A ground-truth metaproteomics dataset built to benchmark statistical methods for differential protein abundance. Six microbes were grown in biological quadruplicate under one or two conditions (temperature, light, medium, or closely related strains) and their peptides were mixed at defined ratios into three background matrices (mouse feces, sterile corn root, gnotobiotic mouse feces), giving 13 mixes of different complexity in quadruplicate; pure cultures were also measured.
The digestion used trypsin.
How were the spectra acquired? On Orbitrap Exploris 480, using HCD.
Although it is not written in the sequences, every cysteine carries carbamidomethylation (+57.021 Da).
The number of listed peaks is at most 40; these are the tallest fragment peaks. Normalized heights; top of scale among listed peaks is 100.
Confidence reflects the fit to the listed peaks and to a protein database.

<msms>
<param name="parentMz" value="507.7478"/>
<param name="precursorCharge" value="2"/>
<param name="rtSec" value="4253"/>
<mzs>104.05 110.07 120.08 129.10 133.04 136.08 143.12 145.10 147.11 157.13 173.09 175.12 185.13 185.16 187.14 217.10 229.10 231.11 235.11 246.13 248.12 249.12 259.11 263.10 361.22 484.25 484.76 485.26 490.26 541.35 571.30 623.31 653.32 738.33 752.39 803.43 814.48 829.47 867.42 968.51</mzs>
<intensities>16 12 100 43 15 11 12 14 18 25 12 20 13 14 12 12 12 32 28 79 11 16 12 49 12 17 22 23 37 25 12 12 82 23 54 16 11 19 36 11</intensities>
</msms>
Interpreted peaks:
175.12  y1 +R
361.22  y3 +VS
490.26  y4 +E
653.32  y5 +Y
752.39  y6 +V
867.42  y7 +D
263.10  b2 +FD
235.11  a2
120.08  imm. F
136.08  imm. Y
Ranked matches:
#1 FDVYEVSR | confident, 99%
Formula: C46H67N11O15
Intensity explained: 43%
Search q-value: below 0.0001
Residues the ladder does not order: V6-S7